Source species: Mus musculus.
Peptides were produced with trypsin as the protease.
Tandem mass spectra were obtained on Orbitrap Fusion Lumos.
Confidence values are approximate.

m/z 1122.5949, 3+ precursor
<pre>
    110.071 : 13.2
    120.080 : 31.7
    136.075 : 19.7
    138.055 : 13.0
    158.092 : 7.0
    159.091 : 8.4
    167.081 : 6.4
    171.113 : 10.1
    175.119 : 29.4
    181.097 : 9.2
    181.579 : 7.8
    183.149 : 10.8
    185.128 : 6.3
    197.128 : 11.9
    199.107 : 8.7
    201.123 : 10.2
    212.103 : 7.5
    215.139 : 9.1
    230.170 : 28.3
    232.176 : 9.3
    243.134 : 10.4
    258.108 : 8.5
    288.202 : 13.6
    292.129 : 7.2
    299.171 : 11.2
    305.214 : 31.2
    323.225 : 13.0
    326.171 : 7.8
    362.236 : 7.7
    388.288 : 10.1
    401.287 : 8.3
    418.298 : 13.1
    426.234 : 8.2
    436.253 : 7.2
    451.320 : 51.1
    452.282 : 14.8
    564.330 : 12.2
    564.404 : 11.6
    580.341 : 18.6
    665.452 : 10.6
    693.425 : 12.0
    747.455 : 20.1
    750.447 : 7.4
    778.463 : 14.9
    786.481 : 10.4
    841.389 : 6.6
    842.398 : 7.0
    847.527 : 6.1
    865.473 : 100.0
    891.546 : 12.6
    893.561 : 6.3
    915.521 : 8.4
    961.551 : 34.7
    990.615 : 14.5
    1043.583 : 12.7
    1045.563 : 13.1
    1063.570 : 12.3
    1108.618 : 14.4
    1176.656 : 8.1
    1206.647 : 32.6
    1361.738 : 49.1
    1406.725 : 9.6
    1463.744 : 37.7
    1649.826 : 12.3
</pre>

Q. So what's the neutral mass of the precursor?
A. First m/z − 1.00728, then × 3: 3364.763 Da.

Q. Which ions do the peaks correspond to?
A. [(175.12, "y1"), (288.20, "y2"), (401.29, "y3"), (786.48, "y7"), (915.52, "y8"), (1043.58, "y9"), (1206.65, "y10"), (1406.73, "y12"), (1463.74, "y13"), (1649.83, "y14"), (452.28, "b1"), (580.34, "b2"), (693.43, "b3"), (750.45, "b4"), (865.47, "b5"), (1063.57, "b7"), (1176.66, "b8"), (1361.74, "b10"), (158.09, "y1-NH3"), (1045.56, "b7-H2O"), (171.11, "int LG"), (181.10, "int PT-H2O"), (185.13, "int AL"), (197.13, "int TL-H2O"), (199.11, "int PT"), (215.14, "int TL"), (243.13, "int LE"), (258.11, "int QE"), (292.13, "int YQ"), (299.17, "int QLG"), (426.23, "int PTLN"), (120.08, "immonium F"), (136.08, "immonium Y"), (159.09, "immonium W"), (305.21, "intact tag")]

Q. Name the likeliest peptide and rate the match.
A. (tmtpro)-FQLGDPTLNALEIWGAEYQESNALLLR
Probability correct: 0.99

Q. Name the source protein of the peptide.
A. Phosphoribosylformylglycinamidine synthase (Pfas, Q5SUR0), residues 542 to 568.

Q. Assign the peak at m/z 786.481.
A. Peak m/z 786.481 -> y7: the last 7 residues (SNALLLR), charge 1+.

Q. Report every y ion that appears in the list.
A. y1, y2, y3, y7, y8, y9, y10, y12, y13 and y14.

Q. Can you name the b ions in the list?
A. b1, b2, b3, b4, b5, b7, b8 and b10.